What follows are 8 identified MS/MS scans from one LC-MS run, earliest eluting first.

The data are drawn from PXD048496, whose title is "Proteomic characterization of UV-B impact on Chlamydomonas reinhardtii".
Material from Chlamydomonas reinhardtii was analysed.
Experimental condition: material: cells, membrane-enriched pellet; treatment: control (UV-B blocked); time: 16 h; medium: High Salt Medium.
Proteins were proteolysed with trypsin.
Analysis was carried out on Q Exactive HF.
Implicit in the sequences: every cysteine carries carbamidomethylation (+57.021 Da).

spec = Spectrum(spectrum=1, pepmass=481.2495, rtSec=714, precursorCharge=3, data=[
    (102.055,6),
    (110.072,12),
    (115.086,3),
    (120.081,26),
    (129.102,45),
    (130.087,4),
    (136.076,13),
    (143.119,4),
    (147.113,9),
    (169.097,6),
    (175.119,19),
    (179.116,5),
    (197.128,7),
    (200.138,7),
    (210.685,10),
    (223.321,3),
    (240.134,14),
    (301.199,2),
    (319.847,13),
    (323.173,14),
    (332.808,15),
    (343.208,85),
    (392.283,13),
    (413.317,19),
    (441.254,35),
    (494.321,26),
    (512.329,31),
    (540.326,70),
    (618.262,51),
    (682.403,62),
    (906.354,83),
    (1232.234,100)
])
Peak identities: 175.119 = y(1); 343.208 = y(3); 441.254 = b(5); 512.329 = a(6); 540.326 = b(6); 618.262 = y(5); 682.403 = b(8)
Possible sequences:
1. RAAAAVAAAACDPAR, probability 0.90
Residues the ladder does not order: R1-A5, C11-D12, P13-A14

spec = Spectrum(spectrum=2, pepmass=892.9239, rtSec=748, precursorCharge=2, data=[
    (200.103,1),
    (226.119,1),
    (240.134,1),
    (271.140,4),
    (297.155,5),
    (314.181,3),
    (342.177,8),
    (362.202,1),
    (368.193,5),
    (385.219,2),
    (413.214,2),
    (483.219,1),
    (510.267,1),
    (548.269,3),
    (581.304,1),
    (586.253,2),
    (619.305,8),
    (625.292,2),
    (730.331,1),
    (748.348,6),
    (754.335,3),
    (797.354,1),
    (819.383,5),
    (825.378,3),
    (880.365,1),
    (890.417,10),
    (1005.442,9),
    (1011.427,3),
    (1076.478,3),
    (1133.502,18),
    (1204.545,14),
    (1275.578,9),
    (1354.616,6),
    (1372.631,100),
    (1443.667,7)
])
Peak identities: 200.103 = b(3); 240.134 = internal AAP; 271.140 = b(4); 297.155 = internal PAAG; 314.181 = a(5); 342.177 = b(5); 362.202 = y(4); 368.193 = internal PAAGA; 385.219 = a(6); 413.214 = b(6); 483.219 = internal PAAGAD; 510.267 = b(7); 548.269 = y(6); 581.304 = b(8); 619.305 = y(7); 730.331 = y(8)-H2O; 748.348 = y(8); 819.383 = y(9); 890.417 = y(10); 1005.442 = y(11); 1076.478 = y(12); 1133.502 = y(13); 1204.545 = y(14); 1275.578 = y(15); 1354.616 = y(16)-H2O; 1372.631 = y(16); 1443.667 = y(17)
Possible sequences:
1. GAAAAAPAAGADAAEAGEGSAK, probability 0.99
Residues the ladder does not order: G1-A3, G17-E18, G19-K22

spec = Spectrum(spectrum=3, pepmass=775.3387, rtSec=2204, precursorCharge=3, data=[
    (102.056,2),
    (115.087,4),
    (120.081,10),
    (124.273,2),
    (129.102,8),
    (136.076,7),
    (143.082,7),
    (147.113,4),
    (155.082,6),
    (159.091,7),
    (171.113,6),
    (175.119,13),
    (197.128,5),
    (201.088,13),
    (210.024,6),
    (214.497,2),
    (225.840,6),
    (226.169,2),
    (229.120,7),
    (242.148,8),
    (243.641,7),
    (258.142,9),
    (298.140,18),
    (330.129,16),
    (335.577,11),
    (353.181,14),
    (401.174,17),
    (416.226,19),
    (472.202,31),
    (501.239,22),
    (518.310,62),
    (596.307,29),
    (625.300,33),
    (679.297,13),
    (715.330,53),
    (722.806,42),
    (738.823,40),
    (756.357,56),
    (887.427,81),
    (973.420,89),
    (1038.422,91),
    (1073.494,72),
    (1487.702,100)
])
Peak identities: 102.056 = a(1); 136.076 = imm(Y); 159.091 = imm(W); 175.119 = y(1); 201.088 = b(2); 330.129 = b(3); 401.174 = b(4); 472.202 = b(5)
Possible sequences:
1. EAEAAQGYWNCPCVPMRER, probability 0.90
Residues the ladder does not order: E1-A2, Q6-E18

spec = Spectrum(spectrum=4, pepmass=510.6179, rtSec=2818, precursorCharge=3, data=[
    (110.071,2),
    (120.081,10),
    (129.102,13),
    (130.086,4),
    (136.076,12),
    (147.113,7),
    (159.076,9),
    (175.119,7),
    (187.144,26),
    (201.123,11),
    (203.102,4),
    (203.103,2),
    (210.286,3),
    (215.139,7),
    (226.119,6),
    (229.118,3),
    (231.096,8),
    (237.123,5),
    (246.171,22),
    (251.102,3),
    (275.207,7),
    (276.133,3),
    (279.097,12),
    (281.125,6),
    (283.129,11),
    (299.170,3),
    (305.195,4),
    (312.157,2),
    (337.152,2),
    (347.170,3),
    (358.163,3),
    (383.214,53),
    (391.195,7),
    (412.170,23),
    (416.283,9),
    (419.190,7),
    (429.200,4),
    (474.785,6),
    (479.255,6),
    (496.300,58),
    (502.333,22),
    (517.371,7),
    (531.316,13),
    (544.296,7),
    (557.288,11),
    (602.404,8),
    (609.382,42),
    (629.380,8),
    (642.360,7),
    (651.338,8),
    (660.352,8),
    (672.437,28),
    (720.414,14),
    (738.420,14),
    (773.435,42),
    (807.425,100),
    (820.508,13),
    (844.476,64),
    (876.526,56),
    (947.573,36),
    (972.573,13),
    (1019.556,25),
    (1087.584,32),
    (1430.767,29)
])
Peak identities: 129.102 = y(1)-H2O; 130.086 = y(1)-NH3; 147.113 = y(1); 201.123 = b(2); 312.157 = b(3)-H2O; 416.283 = y(4); 531.316 = y(5); 544.296 = y(10)²⁺; 660.352 = y(6); 773.435 = y(7); 844.476 = y(8); 972.573 = y(9); 1087.584 = y(10); 1430.767 = y(13)
Possible sequences:
1. VTELDKALEDAVVK, probability 0.99
Residues the ladder does not order: E3-L4, A11-V13

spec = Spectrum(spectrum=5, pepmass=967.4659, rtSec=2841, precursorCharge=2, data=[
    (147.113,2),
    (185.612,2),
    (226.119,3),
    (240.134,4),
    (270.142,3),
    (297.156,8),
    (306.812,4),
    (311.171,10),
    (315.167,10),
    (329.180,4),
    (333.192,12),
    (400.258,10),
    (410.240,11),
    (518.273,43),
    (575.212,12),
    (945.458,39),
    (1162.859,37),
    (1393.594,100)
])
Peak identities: 147.113 = y(1); 297.156 = internal LSN-H2O; 311.171 = b(4)-H2O; 315.167 = internal LSN; 329.180 = b(4); 333.192 = y(2); 410.240 = b(5)-H2O; 518.273 = y(4); 945.458 = y(8); 1393.594 = y(12)
Possible sequences:
1. IGGTVLSNSCGPCIGQWK, probability 0.90
Residues the ladder does not order: I1-T4, V5-L6, S7-C10, G11-I14, G15-Q16

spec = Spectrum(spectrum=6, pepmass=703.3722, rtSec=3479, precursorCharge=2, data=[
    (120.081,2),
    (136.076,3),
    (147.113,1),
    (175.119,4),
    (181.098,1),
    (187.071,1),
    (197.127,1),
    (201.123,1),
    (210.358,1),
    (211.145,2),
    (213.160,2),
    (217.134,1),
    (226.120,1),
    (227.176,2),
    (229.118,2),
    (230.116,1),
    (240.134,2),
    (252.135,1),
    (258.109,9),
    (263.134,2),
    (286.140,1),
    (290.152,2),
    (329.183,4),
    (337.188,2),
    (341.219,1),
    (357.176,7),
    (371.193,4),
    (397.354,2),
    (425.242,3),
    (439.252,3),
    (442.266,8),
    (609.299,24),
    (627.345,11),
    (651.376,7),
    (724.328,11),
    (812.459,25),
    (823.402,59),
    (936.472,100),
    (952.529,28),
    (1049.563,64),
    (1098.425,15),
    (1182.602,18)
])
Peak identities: 120.081 = imm(F); 175.119 = y(1); 187.071 = internal GE; 201.123 = internal EV-CO; 213.160 = internal VI; 227.176 = internal II; 229.118 = internal EV; 230.116 = a(3); 258.109 = b(3); 286.140 = internal GEV; 329.183 = a(4); 357.176 = b(4); 609.299 = y(5); 724.328 = y(6); 823.402 = y(7); 936.472 = y(8); 1049.563 = y(9)
Possible sequences:
1. AGEVIIVDEFTGR, probability 0.99
Residues the ladder does not order: A1-E3, E9-G12

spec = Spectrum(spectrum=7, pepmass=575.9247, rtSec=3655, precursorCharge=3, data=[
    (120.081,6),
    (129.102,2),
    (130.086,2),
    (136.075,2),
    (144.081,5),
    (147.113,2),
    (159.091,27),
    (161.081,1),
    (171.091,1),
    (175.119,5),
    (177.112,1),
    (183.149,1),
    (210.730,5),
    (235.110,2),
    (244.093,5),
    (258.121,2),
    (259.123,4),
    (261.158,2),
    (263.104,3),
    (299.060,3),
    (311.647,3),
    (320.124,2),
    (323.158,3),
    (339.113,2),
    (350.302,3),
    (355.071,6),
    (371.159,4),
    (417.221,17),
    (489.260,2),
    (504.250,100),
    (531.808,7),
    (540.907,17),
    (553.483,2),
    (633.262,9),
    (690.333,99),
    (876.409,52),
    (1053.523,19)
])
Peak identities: 120.081 = imm(F); 159.091 = imm(W); 175.119 = y(1); 244.093 = b(2); 417.221 = y(4); 504.250 = y(5); 690.333 = y(6); 876.409 = y(7)
Possible sequences:
1. DQETTGFAWWSGNAR, probability 0.90
Residues the ladder does not order: D1-Q2, E3-A8, G12-A14

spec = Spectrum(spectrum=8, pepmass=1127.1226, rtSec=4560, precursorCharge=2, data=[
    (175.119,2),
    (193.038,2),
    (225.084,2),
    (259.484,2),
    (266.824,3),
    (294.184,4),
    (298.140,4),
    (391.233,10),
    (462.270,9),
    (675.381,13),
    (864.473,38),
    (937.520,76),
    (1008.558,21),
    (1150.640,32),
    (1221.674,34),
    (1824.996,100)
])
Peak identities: 175.119 = y(1); 294.184 = internal PPV; 298.140 = b(3)-H2O; 391.233 = internal PPPV; 462.270 = internal PPPVA; 864.473 = y(21)²⁺; 937.520 = y(11); 1008.558 = y(12); 1150.640 = y(14); 1221.674 = y(15); 1824.996 = y(22)
Possible sequences:
1. DLSLPPPVAAAAAAAPAAAAAPAAAR, probability 0.90
Residues the ladder does not order: D1-L4, P6-A11, P16-A25